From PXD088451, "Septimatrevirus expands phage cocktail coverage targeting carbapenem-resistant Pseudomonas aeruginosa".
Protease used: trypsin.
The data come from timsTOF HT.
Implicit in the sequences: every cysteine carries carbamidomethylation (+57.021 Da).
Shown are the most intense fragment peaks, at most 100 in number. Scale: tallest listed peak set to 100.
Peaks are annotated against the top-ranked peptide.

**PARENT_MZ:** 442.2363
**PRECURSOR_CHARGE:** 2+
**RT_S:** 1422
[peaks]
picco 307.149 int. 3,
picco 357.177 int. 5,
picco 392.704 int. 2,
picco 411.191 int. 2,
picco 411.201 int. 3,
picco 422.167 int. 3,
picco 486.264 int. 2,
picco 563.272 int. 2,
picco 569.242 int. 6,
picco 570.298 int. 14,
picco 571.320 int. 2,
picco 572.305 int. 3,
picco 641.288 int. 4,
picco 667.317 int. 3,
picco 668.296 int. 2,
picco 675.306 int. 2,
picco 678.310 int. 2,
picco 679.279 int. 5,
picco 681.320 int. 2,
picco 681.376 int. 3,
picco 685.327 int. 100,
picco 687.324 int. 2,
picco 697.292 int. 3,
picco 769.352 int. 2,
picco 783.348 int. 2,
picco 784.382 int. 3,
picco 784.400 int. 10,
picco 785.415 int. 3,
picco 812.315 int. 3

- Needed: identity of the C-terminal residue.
  S, serine.

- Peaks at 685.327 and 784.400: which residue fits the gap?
  The gap is 99.073, which matches valine (V), residue mass 99.068.

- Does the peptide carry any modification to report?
  No reportable modification.

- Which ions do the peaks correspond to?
  357.177 = y4, 570.298 = y6 +GR, 685.327 = y7 +D, 784.400 = y8 +V, 392.704 = y8++, 681.376 = b7, 667.317 = y7-H2O, 668.296 = y7-NH3

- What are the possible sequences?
    VVDGRPGPS (prob. 99%)

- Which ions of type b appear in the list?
  b7.